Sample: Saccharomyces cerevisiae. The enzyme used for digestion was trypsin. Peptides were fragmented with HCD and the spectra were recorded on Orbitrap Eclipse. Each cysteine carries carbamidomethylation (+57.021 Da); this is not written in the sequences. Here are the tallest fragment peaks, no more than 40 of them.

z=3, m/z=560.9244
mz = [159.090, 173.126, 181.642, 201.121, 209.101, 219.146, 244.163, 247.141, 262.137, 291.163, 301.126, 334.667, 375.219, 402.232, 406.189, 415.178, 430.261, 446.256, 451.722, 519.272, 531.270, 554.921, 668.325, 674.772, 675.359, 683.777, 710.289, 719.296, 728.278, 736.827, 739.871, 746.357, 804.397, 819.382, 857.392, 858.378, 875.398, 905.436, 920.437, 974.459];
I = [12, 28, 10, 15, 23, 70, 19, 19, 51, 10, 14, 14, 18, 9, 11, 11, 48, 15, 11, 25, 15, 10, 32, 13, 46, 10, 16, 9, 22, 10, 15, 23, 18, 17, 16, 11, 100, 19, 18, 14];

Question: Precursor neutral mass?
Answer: 1679.751 Da, where the mass equals 3 times (m/z − 1.00728).

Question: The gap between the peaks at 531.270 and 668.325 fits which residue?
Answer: The gap comes to 137.055. The residue that fits is histidine (H), residue mass 137.059.

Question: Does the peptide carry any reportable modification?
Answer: Nope.

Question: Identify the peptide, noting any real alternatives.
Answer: HATESSDWVHESAPK (prob. 0.99)

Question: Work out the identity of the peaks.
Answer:
| m/z | ion |
|---|---|
| 159.090 | imm. W |
| 209.101 | b2 |
| 244.163 | y2 |
| 334.667 | y6++ |
| 402.232 | y4 |
| 531.270 | y5 |
| 554.921 | prec-H2O+++ |
| 668.325 | y6 |
| 674.772 | b12-H2O++ |
| 683.777 | b12++ |
| 710.289 | b13-H2O++ |
| 719.296 | b13++ |
| 728.278 | b7 |
| 736.827 | y13++ |
Another precursor seems to contribute: ESTEGVLDGSK, charge 2, m/z 561.27; its peaks: y3 291.163, y4 406.189, y5 519.272, y7 675.359, y8 804.397